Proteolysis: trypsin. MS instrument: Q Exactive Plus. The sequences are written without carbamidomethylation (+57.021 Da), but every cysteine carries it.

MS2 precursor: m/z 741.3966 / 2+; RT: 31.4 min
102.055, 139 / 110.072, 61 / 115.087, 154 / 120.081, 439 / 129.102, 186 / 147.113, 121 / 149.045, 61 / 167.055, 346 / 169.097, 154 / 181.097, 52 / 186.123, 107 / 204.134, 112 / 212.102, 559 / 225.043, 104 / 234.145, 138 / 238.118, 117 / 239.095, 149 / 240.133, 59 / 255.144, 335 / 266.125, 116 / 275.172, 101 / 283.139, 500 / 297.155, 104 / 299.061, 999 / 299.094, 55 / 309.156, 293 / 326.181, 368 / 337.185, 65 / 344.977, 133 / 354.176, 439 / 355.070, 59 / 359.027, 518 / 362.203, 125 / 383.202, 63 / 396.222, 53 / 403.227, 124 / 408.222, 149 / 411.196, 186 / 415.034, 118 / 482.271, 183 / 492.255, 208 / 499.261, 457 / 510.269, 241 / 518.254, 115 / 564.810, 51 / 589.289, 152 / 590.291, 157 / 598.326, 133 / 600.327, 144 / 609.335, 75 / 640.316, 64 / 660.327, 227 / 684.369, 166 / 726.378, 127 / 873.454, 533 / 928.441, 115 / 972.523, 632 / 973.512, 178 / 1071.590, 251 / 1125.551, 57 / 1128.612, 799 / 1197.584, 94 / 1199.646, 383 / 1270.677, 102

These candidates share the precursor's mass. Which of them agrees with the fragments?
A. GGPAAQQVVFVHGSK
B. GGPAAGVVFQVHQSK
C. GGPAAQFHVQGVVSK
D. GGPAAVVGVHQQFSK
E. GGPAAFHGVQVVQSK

Best fit: B
Count the b and y ions that match: 11 for A, 21 for B, 11 for C, 14 for D and 12 for E.

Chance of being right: 99%
Peaks accounted for: 147.113 is y1, 234.145 is y2, 362.203 is y3, 499.261 is y4, 598.326 is y5, 726.378 is y6, 873.454 is y7, 972.523 is y8, 1071.590 is y9, 1128.612 is y10, 564.810 is y10^2, 1199.646 is y11, 600.327 is y11^2, 1270.677 is y12, 684.369 is y13^2, 212.102 is b3, 283.139 is b4, 354.176 is b5, 411.196 is b6, 510.269 is b7, 609.335 is b8, 129.102 is y1-18, 492.255 is b7-18, 255.144 is a4, 326.181 is a5, 383.202 is a6, 482.271 is a7, 169.097 is internal-PA, 240.133 is internal-PAA, 266.125 is internal-HQ, 297.155 is internal-GPAA, 396.222 is internal-PAAGV, 110.072 is immonium H, 120.081 is immonium F